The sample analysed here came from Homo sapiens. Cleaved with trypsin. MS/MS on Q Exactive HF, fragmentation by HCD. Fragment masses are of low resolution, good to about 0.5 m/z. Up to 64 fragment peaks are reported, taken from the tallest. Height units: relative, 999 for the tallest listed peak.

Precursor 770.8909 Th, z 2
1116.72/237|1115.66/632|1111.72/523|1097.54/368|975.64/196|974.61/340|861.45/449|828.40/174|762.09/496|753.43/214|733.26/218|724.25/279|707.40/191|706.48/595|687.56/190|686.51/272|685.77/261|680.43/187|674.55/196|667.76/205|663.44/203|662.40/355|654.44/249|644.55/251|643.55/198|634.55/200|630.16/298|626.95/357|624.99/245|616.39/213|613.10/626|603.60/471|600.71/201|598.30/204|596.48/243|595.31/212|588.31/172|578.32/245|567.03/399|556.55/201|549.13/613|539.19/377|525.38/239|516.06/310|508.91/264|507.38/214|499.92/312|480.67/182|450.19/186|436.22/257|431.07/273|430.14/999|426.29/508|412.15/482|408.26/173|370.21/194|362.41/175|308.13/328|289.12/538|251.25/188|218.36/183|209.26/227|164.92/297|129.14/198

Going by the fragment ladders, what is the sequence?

With m/z 770.8909 and charge 2+, the precursor has a neutral mass of 1539.767 Da.

Here is the y series, read from the C-terminus and starting from water plus a proton (19.018):
y2 218.36: +199.34 = a gap that could be A + K/Q
y3 289.12: +70.76 = A
y4 426.29: +137.17 = H
y5 525.38: +99.09 = V
y6 596.48: +71.10 = A
y7 724.25: +127.77 = K/Q
y8 861.45: +137.20 = H
y9 974.61: +113.16 = L/I
y10 1111.72: +137.11 = H
Whole peptide (MH+) minus the last y ion: 429.05 = a stretch that the mass alone does not identify

b series | from N-terminus | start H+ (1.007):
b 430.14: +429.13 = a stretch that the mass alone does not identify
b 567.03: +136.89 = H
b 680.43: +113.40 = L/I
b 1115.66: +435.23 = a stretch that the mass alone does not identify

Together the steps give [429.13 Da]HLH(K/Q)AVHA[199.34 Da], with each open stretch written as its mass. Mass does not tell L from I, so L stands for either.

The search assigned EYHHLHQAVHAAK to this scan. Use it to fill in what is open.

Gap 429.13 -> EYH (429.165)
Gap 199.34 -> AK (199.132)
Total: 1539.769 Da calculated, 1539.767 Da from the precursor.

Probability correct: 0.99
Peak identities: 129.14 is y1-18, 218.36 is y2, 289.12 is y3, 408.26 is y4-18, 412.15 is b3-18, 426.29 is y4, 430.14 is b3, 431.07 is b3 M+1, 507.38 is y5-18, 508.91 is b8^2, 525.38 is y5, 539.19 is a4, 549.13 is b4-18, 556.55 is y10^2, 567.03 is b4, 596.48 is y6, 624.99 is y11^2, 626.95 is b10^2, 662.40 is b11^2 or b5-18, 680.43 is b5, 706.48 is y12^2, 724.25 is y7, 762.09 is prec-18^2, 861.45 is y8, 974.61 is y9, 975.64 is y9 M+1, 1097.54 is b9-18, 1111.72 is y10, 1115.66 is b9, 1116.72 is b9 M+1